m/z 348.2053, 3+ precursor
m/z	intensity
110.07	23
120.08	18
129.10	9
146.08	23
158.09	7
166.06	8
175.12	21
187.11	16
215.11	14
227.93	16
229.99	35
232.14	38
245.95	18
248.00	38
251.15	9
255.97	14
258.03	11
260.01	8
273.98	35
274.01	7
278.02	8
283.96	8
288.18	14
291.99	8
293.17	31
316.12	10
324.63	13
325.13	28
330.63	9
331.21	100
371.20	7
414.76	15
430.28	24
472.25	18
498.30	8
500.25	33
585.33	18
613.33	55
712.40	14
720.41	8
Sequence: DVRELVVGR [99%]
Modified residues: none
Calculated mass: 1041.5931 Da
Precursor error: +0.9 ppm
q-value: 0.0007
Protein: Kinesin-like protein KIF1B (KIF1B, O60333)
Species: Homo sapiens
Neutral mass: 1041.594 Da
Order not fixed by the main ion series: D1-V2
Fragment matches: 175.12 (y(1)+) | 232.14 (y(2)+) | 331.21 (y(3)+) | 430.28 (y(4)+) | 414.76 (y(7)++) | 371.20 (b(3)+) | 500.25 (b(4)+) | 613.33 (b(5)+) | 712.40 (b(6)+) | 158.09 (y(1)-NH3+) | 215.11 (y(2)-NH3+) | 187.11 (a(2)+) | 472.25 (a(4)+) | 585.33 (a(5)+) | 498.30 (internal VREL)

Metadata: Source organism: Homo sapiens. Conditions of this sample: strain: LP-1; material: cell line MHC class I immunopeptides; extract: 50% acetonitrile C18 elution. Digestion protocol: none (no protease). Instrument: Q Exactive, HCD.